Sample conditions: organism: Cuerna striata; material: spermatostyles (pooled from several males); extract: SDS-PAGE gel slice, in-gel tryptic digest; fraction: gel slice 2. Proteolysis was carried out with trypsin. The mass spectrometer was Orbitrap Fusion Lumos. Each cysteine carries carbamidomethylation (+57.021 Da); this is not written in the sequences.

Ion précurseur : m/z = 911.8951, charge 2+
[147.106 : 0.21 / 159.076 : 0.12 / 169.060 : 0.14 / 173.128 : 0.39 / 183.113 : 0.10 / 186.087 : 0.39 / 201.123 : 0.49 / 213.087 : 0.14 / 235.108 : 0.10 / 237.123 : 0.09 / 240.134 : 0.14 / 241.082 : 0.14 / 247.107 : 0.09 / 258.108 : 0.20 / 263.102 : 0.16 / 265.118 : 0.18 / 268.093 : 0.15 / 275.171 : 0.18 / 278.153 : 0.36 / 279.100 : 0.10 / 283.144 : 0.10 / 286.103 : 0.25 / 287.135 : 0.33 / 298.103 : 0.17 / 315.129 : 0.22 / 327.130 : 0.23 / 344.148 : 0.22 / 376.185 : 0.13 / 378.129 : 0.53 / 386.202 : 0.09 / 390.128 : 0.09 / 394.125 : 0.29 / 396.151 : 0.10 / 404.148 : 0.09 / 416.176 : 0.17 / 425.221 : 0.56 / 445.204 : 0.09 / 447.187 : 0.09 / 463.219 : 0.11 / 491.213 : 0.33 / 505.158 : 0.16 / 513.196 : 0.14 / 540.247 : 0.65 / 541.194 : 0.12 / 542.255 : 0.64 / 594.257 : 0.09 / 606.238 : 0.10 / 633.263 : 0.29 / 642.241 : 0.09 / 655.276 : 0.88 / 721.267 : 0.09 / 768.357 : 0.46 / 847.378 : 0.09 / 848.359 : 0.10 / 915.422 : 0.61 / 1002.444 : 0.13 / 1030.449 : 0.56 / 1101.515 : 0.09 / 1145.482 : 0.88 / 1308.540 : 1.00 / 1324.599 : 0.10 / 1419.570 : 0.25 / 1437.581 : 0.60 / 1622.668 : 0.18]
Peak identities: 278.153: y2 +MK, 425.221: y3 +F, 540.247: y4 +D, 655.276: y5 +D, 768.357: y6 +I, 915.422: y7 +F, 1030.449: y8 +D, 1145.482: y9 +D, 1308.540: y10 +Y, 1437.581: y11 +E, 1622.668: y13 +GQ, 201.123: b2 +VT, 386.202: b4 +GQ, 1419.570: y11-H2O, 183.113: b2-H2O, 240.134: b3-H2O, 173.128: a2, 159.076: int. TG, 186.087: int. GQ, 235.108: int. DF-CO, 258.108: int. QE, 263.102: int. DF, 287.135: int. TGQ, 315.129: int. GQE, 376.185: int. DFI, 378.129: int. DDF, 394.125: int. YDD, 416.176: int. TGQE, 491.213: int. DDFI, 541.194: int. YDDF
Putative IDs:
#1 VTGQEYDDFIDDFMK (prob. 99%)
Monoisotopic mass: 1821.7767 Da | Error: -0.6 ppm | Explained intensity: 69% | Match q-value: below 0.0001